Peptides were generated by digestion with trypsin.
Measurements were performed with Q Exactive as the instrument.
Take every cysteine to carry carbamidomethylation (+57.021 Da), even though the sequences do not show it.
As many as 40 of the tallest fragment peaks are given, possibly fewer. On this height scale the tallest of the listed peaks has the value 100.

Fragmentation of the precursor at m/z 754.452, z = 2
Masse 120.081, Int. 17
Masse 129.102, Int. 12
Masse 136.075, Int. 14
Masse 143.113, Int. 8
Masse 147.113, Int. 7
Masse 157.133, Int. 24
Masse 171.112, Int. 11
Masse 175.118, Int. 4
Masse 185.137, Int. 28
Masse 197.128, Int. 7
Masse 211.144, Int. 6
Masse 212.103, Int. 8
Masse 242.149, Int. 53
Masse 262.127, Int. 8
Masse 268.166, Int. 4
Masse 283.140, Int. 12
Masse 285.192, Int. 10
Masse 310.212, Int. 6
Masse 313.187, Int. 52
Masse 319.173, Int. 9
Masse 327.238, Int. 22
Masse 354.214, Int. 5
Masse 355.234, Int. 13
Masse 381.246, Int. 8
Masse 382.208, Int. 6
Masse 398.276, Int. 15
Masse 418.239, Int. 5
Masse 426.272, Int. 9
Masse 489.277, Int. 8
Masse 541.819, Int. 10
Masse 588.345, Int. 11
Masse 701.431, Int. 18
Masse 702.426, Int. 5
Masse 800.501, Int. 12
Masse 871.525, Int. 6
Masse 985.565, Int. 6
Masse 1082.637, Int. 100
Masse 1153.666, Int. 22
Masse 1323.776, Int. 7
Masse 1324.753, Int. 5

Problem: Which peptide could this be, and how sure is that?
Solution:
- AIGLAPNAVIVAVGSR [99%]

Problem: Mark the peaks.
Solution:
  157.133 a2
  171.112 internal IG
  175.118 y1
  212.103 internal PN
  242.149 b3
  283.140 internal APN
  319.173 y3
  327.238 a4
  355.234 b4
  382.208 internal PNAV
  398.276 a5
  418.239 y4
  426.272 b5
  489.277 y5
  541.819 y11++
  588.345 y6
  701.431 y7
  800.501 y8
  871.525 y9
  985.565 y10
  1082.637 y11
  1153.666 y12
  1323.776 y14

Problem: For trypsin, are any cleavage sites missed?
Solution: None present.

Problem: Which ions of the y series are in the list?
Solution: y1, y3, y4, y5, y6, y7, y8, y9, y10, y11, y12 and y14.

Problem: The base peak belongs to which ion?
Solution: The peak at m/z 1082.637 belongs to y11, i.e. the last 11 residues (PNAVIVAVGSR), charge 1+.